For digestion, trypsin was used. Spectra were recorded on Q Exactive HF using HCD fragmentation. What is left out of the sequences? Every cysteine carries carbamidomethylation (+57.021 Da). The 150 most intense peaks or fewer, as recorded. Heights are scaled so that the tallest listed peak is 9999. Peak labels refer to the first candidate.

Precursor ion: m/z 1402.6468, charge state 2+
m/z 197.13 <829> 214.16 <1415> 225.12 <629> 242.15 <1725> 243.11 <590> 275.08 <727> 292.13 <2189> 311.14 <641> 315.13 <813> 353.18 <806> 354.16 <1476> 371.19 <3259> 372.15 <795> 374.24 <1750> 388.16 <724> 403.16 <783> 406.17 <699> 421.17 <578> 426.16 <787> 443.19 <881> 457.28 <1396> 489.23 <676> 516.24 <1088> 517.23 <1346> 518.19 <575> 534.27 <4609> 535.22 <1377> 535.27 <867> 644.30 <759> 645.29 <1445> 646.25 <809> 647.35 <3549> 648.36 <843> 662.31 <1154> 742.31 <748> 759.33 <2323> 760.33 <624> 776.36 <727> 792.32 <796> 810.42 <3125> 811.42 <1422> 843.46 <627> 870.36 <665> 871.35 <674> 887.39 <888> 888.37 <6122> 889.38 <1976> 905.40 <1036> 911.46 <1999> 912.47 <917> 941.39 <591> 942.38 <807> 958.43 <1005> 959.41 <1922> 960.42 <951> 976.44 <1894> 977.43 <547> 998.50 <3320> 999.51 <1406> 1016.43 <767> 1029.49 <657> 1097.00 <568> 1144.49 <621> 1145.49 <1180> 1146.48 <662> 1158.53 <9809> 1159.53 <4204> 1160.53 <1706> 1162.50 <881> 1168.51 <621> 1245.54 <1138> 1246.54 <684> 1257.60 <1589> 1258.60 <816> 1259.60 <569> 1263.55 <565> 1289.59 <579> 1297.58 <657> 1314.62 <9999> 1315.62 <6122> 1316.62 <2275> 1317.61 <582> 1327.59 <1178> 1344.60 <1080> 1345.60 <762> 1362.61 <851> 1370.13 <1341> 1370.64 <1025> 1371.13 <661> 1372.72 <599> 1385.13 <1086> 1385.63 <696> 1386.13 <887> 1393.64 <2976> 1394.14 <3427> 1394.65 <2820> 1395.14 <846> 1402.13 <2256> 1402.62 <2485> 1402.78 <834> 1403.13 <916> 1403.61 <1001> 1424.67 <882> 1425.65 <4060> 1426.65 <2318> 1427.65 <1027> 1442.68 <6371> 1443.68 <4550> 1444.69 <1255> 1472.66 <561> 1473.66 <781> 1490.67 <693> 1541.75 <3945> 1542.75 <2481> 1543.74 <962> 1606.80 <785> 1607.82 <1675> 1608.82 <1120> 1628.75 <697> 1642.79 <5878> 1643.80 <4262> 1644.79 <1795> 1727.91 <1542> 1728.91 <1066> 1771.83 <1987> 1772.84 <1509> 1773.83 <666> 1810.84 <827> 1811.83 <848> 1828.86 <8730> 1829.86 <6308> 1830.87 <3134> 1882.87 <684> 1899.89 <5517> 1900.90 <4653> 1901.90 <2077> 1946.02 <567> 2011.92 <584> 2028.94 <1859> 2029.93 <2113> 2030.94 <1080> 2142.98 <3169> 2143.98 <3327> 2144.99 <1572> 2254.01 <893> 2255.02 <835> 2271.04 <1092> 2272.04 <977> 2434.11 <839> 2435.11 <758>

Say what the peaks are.
y3+ 374.24; y4+ 534.27; y5+ 647.35; y6+ 810.42; y7+ 911.46; y8+ 998.50; y9+ 1158.53; y10+ 1257.60; y11+ 1314.62; y12+ 1442.68; y13+ 1541.75; y14+ 1642.79; y15+ 1771.83; y16+ 1828.86; y17+ 1899.89; y18+ 2028.94; y19+ 2142.98; y21+ 2434.11; b2+ 242.15; b3+ 371.19; b5+ 662.31; b6+ 776.36; b7+ 905.40; b8+ 976.44; b10+ 1162.50; b11+ 1263.55; b12+ 1362.61; b13+ 1490.67; y11-NH3+ 1297.58; y12-H2O+ 1424.67; y12-NH3+ 1425.65; y16-H2O+ 1810.84; y17-NH3+ 1882.87; b2-NH3+ 225.12; b3-H2O+ 353.18; b3-NH3+ 354.16; b4-H2O+ 516.24; b4-NH3+ 517.23; b5-H2O+ 644.30; b5-NH3+ 645.29; b6-NH3+ 759.33; b7-H2O+ 887.39; b7-NH3+ 888.37; b8-H2O+ 958.43; b8-NH3+ 959.41; b9-NH3+ 1016.43; b10-H2O+ 1144.49; b11-H2O+ 1245.54; b12-H2O+ 1344.60; b13-H2O+ 1472.66; b13-NH3+ 1473.66; b15-H2O+ 1628.75; b20-NH3+ 2254.01; a2+ 214.16; p-H2O++ 1393.64; int(QN) 243.11; int(CN) 275.08; int(YQ) 292.13; int(NEA) 315.13; int(QNE) 372.15; int(LCN) 388.16; int(EYQ-H2O) 403.16; int(YQN) 406.17; int(EYQ) 421.17; int(QNEA) 443.19; int(EYQN) 535.22; y4+ M+1 535.27; y5+ M+1 648.36; b6-NH3+ M+1 760.33; y6+ M+1 811.42; b7-NH3+ M+1 889.38; y7+ M+1 912.47; b8-NH3+ M+1 960.42; b8+ M+1 977.43; y8+ M+1 999.51; y9+ M+1 1159.53; y9+ M+2 1160.53; b11-H2O+ M+1 1246.54; y10+ M+1 1258.60; y10+ M+2 1259.60; y11+ M+1 1315.62; y11+ M+2 1316.62; y11+ M+3 1317.61; b12-H2O+ M+1 1345.60; p-H2O++ M+1 1394.14; p-H2O++ M+2 1394.65; p-H2O++ M+3 1395.14; y12-NH3+ M+1 1426.65; y12-NH3+ M+2 1427.65; y12+ M+1 1443.68; y12+ M+2 1444.69; y13+ M+1 1542.75; y14+ M+1 1643.80; y14+ M+2 1644.79; y15+ M+1 1772.84; y16-H2O+ M+1 1811.83; y16+ M+1 1829.86; y16+ M+2 1830.87; y17+ M+1 1900.90; y17+ M+2 1901.90; y18+ M+1 2029.93; y18+ M+2 2030.94; y19+ M+1 2143.98; y19+ M+2 2144.99; b20-NH3+ M+1 2255.02; y21+ M+1 2435.11

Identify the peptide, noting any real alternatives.
QLEYQNEAGETVQGVCSTYLCNIK
Estimated probability: 0.99

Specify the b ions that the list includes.
b2, b3, b5, b6, b7, b8, b10, b11, b12 and b13.

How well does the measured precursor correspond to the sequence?
Expected m/z 1402.6469; deviation -0.1 ppm.

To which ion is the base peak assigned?
The annotation at m/z 1314.62 is y11+, which stands for the last 11 residues (GVCSTYLCNIK), charge 1+.

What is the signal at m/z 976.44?
m/z 976.44 is identified as b8+, representing the first 8 residues (QLEYQNEA), charge 1+.